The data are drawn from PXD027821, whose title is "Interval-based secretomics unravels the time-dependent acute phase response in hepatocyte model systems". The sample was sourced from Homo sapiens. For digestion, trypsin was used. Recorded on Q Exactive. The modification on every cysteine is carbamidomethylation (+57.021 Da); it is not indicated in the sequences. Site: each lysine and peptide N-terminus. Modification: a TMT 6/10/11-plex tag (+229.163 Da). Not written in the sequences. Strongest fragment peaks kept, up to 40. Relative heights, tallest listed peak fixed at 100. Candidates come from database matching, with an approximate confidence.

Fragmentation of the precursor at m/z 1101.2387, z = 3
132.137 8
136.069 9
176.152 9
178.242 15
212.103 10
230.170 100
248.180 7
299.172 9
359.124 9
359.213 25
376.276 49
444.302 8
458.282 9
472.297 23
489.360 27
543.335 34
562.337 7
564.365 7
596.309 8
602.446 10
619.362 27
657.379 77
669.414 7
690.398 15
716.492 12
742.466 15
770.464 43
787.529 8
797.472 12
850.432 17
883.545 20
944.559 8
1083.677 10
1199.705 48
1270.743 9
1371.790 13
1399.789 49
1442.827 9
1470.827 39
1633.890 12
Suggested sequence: VEKPTADAEAYVFTPNM(+15.99)ICAGGEK
Confidence: fairly high, 90%
Not ruled out: none
Modified residues: oxidation on M17
Calculated monoisotopic mass: 3300.6979 Da
Mass error: -1.1 ppm
Peaks accounted for: 230.170 is intact tag, 376.276 is y1, 458.282 is b2, 562.337 is y3, 619.362 is y4, 690.398 is y5, 850.432 is y6, 1199.705 is b7, 1270.743 is b8, 1371.790 is a9, 1399.789 is b9, 1442.827 is a10, 1470.827 is b10, 1633.890 is b11